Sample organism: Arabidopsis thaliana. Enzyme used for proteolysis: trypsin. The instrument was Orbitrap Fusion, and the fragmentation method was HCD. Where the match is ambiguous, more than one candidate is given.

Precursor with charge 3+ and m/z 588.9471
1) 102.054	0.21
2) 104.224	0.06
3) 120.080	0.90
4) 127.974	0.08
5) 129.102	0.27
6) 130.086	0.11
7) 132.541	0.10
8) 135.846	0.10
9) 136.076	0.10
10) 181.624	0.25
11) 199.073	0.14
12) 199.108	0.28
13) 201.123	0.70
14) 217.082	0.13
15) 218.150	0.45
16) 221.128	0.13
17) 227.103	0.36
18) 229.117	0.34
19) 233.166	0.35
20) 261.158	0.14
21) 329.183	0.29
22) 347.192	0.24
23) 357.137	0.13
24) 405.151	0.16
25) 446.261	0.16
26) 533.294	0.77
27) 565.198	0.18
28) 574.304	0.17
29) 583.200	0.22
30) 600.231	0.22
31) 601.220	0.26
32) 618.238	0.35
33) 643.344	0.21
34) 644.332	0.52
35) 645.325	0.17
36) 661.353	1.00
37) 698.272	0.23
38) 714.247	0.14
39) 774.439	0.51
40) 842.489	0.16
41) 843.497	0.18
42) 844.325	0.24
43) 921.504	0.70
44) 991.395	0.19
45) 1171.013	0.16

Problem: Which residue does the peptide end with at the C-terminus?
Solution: K, that is, lysine.

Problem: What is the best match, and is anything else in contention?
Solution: SGTEENPEFIQSVEAK
ID confidence: 99%

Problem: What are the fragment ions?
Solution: {"y2+": 218.150, "y3+": 347.192, "y4+": 446.261, "y5+": 533.294, "y6+": 661.353, "y7+": 774.439, "y8+": 921.504, "y10++": 574.304, "b6+": 618.238, "b8+": 844.325, "b9+": 991.395, "y1-H2O+": 129.102, "y1-NH3+": 130.086, "y2-NH3+": 201.123, "y3-H2O+": 329.183, "y6-H2O+": 643.344, "y6-NH3+": 644.332, "b4-H2O+": 357.137, "b6-H2O+": 600.231, "b7-NH3+": 698.272, "int(PE-CO)": 199.108, "int(PE)": 227.103, "int(VE)": 229.117, "int(FI-CO)": 233.166, "int(FI)": 261.158, "E immonium": 102.054, "F immonium": 120.080}

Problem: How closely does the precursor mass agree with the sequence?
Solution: With a calculated m/z of 588.9477, the error comes to -1.1 ppm.

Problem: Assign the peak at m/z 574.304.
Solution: m/z 574.304 is assigned as y10++, that is, the last 10 residues (PEFIQSVEAK), charge 2+.

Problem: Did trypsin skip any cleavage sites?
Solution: No site was missed.

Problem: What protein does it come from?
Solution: Rhodanese-like domain-containing protein 14, chloroplastic (At4g27700, Q94A65), residues 140 to 155.